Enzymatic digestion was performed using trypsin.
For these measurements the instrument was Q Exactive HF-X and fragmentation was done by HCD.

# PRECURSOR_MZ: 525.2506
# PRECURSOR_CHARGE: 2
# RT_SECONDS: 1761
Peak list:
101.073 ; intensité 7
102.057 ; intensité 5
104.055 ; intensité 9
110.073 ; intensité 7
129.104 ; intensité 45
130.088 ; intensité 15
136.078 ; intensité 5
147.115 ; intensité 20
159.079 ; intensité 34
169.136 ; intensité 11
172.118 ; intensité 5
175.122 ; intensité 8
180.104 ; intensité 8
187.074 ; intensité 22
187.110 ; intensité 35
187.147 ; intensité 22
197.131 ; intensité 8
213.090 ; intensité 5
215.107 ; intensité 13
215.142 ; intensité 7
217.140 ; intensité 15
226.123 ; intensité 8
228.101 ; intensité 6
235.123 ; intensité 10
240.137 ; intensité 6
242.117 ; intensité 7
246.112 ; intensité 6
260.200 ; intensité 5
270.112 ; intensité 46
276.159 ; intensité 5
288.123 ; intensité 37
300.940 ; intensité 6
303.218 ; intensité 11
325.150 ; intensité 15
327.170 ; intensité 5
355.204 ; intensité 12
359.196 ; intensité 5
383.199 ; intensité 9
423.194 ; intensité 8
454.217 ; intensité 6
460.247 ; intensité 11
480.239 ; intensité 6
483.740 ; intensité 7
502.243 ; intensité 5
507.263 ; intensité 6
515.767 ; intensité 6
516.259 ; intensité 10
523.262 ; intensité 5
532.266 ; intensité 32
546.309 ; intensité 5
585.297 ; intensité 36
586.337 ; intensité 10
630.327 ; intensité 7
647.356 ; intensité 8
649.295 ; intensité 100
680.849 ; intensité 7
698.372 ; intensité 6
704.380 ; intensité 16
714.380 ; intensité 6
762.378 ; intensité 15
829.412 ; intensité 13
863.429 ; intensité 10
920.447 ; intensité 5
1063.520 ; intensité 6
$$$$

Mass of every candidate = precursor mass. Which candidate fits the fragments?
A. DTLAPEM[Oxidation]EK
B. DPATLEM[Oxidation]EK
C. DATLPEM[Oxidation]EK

C. How many b and y ions match? 5 for A, 4 for B and 9 for C.

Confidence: 0.99
Fragment annotation: 649.295 y5, 270.112 b3-H2O, 129.104 y1-H2O, 288.123 b3, 585.297 y5-CH4SO, 159.079 a2, 187.074 b2, 187.147 int(TL-CO), 147.115 y1, 325.150 y5++, 762.378 y6, 130.088 y1-NH3, 863.429 y7, 383.199 b4-H2O, 104.055 imm(M), 197.131 int(TL-H2O), 423.194 y3, 215.142 int(TL), 359.196 y3-CH4SO, 102.057 imm(E), 276.159 y2